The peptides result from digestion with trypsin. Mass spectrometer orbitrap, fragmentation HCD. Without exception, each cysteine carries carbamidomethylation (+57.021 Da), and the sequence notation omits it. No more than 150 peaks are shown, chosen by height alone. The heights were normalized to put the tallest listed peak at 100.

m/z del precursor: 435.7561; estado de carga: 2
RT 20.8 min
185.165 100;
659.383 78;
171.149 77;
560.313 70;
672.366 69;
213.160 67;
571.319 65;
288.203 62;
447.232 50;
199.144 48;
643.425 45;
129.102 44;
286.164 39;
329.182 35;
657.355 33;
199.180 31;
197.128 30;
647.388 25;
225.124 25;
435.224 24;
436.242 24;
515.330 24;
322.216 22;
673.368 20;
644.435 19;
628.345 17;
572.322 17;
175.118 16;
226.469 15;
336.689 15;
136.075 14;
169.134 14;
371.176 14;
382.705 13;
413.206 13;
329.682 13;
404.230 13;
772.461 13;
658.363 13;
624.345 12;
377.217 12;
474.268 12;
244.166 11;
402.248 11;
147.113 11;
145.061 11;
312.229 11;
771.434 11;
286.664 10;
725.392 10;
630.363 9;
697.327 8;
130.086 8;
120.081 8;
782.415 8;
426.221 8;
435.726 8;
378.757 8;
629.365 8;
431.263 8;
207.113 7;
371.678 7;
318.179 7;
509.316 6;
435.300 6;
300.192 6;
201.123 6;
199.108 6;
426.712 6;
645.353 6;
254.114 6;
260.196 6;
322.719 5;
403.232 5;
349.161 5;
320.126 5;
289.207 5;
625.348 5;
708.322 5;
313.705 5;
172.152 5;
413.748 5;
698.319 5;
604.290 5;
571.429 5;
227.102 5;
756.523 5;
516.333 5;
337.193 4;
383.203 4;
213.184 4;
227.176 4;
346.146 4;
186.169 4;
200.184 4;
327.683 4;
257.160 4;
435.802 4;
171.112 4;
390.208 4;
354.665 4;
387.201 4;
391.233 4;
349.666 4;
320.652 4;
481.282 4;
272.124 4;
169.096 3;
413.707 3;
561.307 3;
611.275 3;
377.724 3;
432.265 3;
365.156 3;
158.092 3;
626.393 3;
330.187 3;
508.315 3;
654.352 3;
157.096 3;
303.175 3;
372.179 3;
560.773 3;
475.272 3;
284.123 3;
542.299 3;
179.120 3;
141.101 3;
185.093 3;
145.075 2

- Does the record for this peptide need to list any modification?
  None to report.

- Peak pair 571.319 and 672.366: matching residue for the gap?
  gap=101.047; residue=threonine (T); residue mass=101.048

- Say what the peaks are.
  175.118 y1 +R
288.203 y2 +L
403.232 y3 +D
474.268 y4 +A
571.319 y5 +P
286.164 y5^2
672.366 y6 +T
336.689 y6^2
771.434 y7 +V
199.144 b2 +VV
300.192 b3 +T
158.092 y1-NH3
654.352 y6-H2O
327.683 y6-H2O^2
377.217 y7-H2O^2
171.149 a2
284.123 internal PAD
172.152 a2 iso1
286.664 y5^2 iso1
289.207 y2 iso1
337.193 y6^2 iso1
475.272 y4 iso1
572.322 y5 iso1
673.368 y6 iso1

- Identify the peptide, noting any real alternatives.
  * VVTPADLR [0.99]

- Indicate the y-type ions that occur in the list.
  y1, y2, y3, y4, y5, y6 and y7.